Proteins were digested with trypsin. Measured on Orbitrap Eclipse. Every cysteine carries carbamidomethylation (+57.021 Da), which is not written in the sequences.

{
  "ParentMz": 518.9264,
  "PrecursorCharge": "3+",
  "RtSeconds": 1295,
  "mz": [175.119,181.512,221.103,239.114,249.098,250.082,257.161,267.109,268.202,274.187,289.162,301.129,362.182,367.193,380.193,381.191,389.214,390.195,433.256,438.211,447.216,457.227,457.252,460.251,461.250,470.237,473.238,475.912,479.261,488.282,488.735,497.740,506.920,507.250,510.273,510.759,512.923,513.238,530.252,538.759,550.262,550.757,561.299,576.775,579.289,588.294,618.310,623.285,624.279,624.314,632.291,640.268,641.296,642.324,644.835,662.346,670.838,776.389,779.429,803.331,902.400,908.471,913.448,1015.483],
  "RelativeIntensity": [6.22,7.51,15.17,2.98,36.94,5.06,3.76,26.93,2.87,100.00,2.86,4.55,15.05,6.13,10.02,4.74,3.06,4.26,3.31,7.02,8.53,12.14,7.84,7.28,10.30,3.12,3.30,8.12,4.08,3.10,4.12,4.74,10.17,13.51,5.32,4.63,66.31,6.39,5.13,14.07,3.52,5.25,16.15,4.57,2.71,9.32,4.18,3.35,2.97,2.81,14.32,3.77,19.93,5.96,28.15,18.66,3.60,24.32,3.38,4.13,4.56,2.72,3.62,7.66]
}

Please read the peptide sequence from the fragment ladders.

A neutral mass of 1553.757 Da follows from the precursor at m/z 518.9264 with charge 3+.

y series, read from the C-terminus, beginning at water plus a proton (19.018):
y1 175.119: +156.101 = R
y2 274.187: +99.068 = V
y3 389.214: +115.027 = D
y4 460.251: +71.037 = A
y5 561.299: +101.048 = T
y6 662.346: +101.047 = T
y7 776.389: +114.043 = N
y8 913.448: +137.059 = H
Mass difference, last y ion to MH+: 641.32 = a gap that this step does not resolve

b ladder, starting at 1.007 for a proton, read from the N-terminus:
b2 267.109: +266.102 = a gap, perhaps E + H
b3 380.193: +113.084 = L/I
b4 479.261: +99.068 = V
b5 642.324: +163.063 = Y

The steps fix (266.102 Da)LVYHNTTADVR, where a mass stands for residues that they leave open. Read L as L or I.

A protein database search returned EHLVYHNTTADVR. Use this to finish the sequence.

266.102 = EH (calculated 266.102)
Its calculated mass is 1553.759 Da, and the precursor gives 1553.757.

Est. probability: 0.99
Interpreted peaks: 274.187 -> y(2), 512.923 -> precursor-18(3+), 249.098 -> b(2)-18, 644.835 -> y(11)(2+), 267.109 -> b(2), 776.389 -> y(7), 641.296 -> b(11)(2+), 662.346 -> y(6), 561.299 -> y(5), 362.182 -> b(3)-18, 632.291 -> b(11)-18(2+), 538.759 -> y(9)(2+), 457.227 -> y(8)(2+), 461.250 -> b(4)-18, 380.193 -> b(3), 588.294 -> y(10)(2+), 447.216 -> b(7)(2+), 475.912 -> y(12)(3+), 460.251 -> y(4), 438.211 -> b(7)-18(2+), 175.119 -> y(1), 642.324 -> b(5), 530.252 -> y(9)-17(2+), 381.191 -> b(6)-18(2+), 497.740 -> b(8)(2+), 301.129 -> int(YH), 390.195 -> b(6)(2+), 488.735 -> b(8)-18(2+), 479.261 -> b(4), 257.161 -> y(2)-17, 913.448 -> y(8), 389.214 -> y(3), 239.114 -> a(2), 624.314 -> b(5)-18, 579.289 -> y(10)-18(2+)